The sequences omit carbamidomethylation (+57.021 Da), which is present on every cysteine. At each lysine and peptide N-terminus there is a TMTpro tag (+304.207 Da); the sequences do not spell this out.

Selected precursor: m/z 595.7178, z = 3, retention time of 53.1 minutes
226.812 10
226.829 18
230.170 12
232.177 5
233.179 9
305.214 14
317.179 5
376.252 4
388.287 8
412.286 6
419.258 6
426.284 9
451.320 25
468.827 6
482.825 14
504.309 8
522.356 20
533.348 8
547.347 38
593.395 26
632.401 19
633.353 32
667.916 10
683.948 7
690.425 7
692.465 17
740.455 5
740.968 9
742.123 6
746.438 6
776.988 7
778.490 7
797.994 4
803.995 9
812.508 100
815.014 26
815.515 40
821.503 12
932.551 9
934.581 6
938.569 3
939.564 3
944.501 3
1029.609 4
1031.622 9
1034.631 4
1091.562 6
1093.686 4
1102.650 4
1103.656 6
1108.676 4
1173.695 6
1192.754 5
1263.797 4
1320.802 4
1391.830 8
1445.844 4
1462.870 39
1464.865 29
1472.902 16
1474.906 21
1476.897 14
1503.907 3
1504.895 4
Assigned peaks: 451.320 = y(1); 522.356 = y(2); 593.395 = y(3); 692.465 = y(4); 821.503 = y(5); 934.581 = y(6); 683.948 = y(7) 2+; 419.258 = b(1); 426.284 = b(2) 2+; 482.825 = b(3) 2+; 1093.686 = b(4); 547.347 = b(4) 2+; 1192.754 = b(5); 1263.797 = b(6); 632.401 = b(6) 2+; 667.916 = b(7) 2+; 305.214 = whole tag
Ranked matches:
1. NKLEVAAK, confident, 99%
Modifications: only the fixed ones; Calculated mass: 1784.1342 Da; Share of listed intensity explained: 30%; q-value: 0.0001; Protein's organism: Bdellovibrio bacteriovorus

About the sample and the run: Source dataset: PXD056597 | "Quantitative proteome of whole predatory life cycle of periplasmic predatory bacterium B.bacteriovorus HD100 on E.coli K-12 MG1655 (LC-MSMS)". The sample was prepared from Bdellovibrio bacteriovorus HD100. Conditions of this sample: strain: HD100 and K-12 MG1655; material: cell pellet; genotype: wild type; medium: Ca/HEPES buffer. The sample was digested using trypsin. Mass spectrometer used: Orbitrap Fusion Lumos.